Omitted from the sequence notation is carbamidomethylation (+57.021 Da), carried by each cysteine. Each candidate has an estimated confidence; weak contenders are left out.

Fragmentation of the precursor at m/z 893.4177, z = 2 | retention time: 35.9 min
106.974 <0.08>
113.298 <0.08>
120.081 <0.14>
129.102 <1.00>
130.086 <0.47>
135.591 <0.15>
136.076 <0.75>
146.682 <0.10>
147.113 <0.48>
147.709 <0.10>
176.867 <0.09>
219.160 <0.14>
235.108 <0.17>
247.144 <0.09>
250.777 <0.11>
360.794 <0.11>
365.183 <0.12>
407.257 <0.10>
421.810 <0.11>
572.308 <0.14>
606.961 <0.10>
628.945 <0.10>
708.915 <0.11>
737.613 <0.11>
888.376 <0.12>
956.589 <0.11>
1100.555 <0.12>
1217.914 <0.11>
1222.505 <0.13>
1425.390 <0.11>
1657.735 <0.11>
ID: KAYAEFYRNYDSMK - low, 60%; something unlisted - low, 40%
Precursor neutral mass: 1784.821 Da
Marked peaks:
106.974 <0.08> (?)
113.298 <0.08> (?)
120.081 <0.14> (Imm-F)
129.102 <1.00> (y1-H2O)
130.086 <0.47> (y1-NH3)
135.591 <0.15> (?)
136.076 <0.75> (Imm-Y)
146.682 <0.10> (?)
147.113 <0.48> (y1)
147.709 <0.10> (?)
176.867 <0.09> (?)
219.160 <0.14> (?)
235.108 <0.17> (?)
247.144 <0.09> (?)
250.777 <0.11> (?)
360.794 <0.11> (?)
365.183 <0.12> (y3)
407.257 <0.10> (?)
421.810 <0.11> (?)
572.308 <0.14> (?)
606.961 <0.10> (?)
628.945 <0.10> (?)
708.915 <0.11> (?)
737.613 <0.11> (?)
888.376 <0.12> (?)
956.589 <0.11> (?)
1100.555 <0.12> (?)
1217.914 <0.11> (?)
1222.505 <0.13> (?)
1425.390 <0.11> (?)
1657.735 <0.11> (y13)

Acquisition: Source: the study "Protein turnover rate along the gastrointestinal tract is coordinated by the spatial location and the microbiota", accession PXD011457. The material is from Mus musculus. Enzyme used for proteolysis: trypsin. Fragmentation by HCD.